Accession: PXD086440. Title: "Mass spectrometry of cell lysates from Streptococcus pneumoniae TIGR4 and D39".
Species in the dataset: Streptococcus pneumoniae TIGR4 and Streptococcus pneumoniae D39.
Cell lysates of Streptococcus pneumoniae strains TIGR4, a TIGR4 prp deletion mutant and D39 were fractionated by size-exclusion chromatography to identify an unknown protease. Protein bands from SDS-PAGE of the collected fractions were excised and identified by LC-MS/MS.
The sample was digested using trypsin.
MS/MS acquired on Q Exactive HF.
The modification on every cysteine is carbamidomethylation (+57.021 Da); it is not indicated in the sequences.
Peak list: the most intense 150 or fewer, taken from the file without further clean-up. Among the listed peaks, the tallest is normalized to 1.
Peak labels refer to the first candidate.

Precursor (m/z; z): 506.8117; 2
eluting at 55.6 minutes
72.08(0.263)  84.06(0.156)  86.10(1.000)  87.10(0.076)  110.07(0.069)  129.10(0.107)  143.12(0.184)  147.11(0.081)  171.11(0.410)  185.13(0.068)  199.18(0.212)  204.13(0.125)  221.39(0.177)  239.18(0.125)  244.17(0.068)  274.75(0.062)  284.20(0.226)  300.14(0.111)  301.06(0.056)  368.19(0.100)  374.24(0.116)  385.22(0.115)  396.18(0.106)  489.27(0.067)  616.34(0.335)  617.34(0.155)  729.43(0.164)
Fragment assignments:
y1 +K	147.11
y2 +G	204.13
y4 +GI	374.24
y7 +GAN	616.34
y8 +I	729.43
b2 +VA	171.11
b3 +I	284.20
y1-H2O	129.10
a2	143.12
internal-AI	185.13
Imm-V	72.08
Imm-L/I	86.10
Imm-L/I isotope	87.10
Top hit: VAIIGANGIGK
How sure: 0.99
Modifications: none
Elemental formula: C45H81N13O13
Calculated mass: 1011.6077 Da
Precursor mass error: +1.2 ppm
Matched intensity: 67%
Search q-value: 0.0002
Protein: ABC transporter, ATP-binding protein (SPD_0671, A0A0H2ZN36)
Taxon: Streptococcus pneumoniae
Observed mass: 1011.609 Da